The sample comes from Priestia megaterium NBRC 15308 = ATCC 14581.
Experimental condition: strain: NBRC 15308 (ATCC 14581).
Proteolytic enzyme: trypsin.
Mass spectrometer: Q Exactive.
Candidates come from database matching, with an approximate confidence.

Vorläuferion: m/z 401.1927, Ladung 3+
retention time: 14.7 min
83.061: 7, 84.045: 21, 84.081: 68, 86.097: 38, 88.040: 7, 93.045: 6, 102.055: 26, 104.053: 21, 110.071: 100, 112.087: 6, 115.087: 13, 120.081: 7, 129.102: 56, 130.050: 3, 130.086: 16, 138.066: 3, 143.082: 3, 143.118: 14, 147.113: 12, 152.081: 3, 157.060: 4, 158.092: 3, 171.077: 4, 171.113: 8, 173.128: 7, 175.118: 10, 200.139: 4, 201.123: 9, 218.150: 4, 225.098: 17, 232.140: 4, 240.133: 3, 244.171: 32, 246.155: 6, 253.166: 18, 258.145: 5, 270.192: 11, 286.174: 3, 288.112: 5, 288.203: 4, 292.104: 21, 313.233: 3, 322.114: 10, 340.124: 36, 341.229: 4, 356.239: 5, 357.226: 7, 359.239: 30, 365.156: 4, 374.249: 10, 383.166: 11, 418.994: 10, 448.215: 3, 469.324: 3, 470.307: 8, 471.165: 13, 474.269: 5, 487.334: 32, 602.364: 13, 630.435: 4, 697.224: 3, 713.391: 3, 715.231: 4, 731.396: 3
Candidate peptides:
1. HSDMEDLRAK (confidence 99%)
Calculated monoisotopic mass: 1200.5557 Da
Error: +0.5 ppm
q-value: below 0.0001
Taxon: Priestia megaterium
Neutral mass: 1200.556 Da
Residues whose order the peaks leave open: H1-S2
Annotated peaks: 147.11 is y1 | 218.15 is y2 | 374.25 is y3 | 487.33 is y4 | 244.17 is y4 2+ | 602.36 is y5 | 225.10 is b2 | 340.12 is b3 | 471.17 is b4 | 715.23 is b6 | 129.10 is y1-H2O | 130.09 is y1-NH3 | 200.14 is y2-H2O | 201.12 is y2-NH3 | 356.24 is y3-H2O | 357.23 is y3-NH3 | 469.32 is y4-H2O | 470.31 is y4-NH3 | 713.39 is y6-H2O | 322.11 is b3-H2O | 697.22 is b6-H2O | 270.19 is int. LR | 341.23 is int. LRA | 84.05 is immonium E-H2O | 84.08 is immonium K-NH3 | 86.10 is immonium L/I | 88.04 is immonium D | 102.06 is immonium E | 104.05 is immonium M | 110.07 is immonium H | 112.09 is immonium R-NH3